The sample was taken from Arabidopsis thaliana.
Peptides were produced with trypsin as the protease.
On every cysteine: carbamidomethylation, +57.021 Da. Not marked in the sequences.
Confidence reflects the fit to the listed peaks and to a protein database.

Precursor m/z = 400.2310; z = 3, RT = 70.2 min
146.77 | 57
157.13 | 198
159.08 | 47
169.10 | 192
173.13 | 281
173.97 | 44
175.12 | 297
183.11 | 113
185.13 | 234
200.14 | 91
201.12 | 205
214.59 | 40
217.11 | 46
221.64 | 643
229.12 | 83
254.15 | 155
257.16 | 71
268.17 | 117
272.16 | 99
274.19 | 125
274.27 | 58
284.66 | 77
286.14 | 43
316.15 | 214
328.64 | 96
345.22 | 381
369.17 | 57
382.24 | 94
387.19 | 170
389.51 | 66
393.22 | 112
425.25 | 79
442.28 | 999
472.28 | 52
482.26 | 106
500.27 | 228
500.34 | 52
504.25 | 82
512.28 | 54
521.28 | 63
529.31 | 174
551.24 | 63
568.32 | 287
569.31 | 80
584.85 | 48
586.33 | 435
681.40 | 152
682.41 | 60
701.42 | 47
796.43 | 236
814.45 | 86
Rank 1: IASIDIGSPAVR
Est. probability: 0.99
Other contenders: none
Modified residues: none | Elemental formula: C52H91N15O17 | Mass error: -0.5 ppm | Intensity explained: 83% | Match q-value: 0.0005 | Measured neutral mass: 1197.671 Da | Order not fixed by the main ion series: I1-A2, I4-D5
Annotation:
442.28: y4
221.64: y4(2+)
586.33: y6
345.22: y3
175.12: y1
568.32: y6-H2O
173.13: int SI-CO
796.43: y8-H2O
185.13: b2
500.27: b5
316.15: int SID
201.12: int SI
157.13: a2
169.10: int PA
529.31: y5
387.19: int ASID
254.15: b3-H2O
681.40: y7-H2O
274.19: y2
268.17: int PAV
183.11: int SI-H2O
482.26: b5-H2O
272.16: b3
229.12: int ID
425.25: y4-NH3
284.66: y6-H2O(2+)
257.16: y2-NH3
512.28: y5-NH3
472.28: a5
159.08: int AS
286.14: int DIG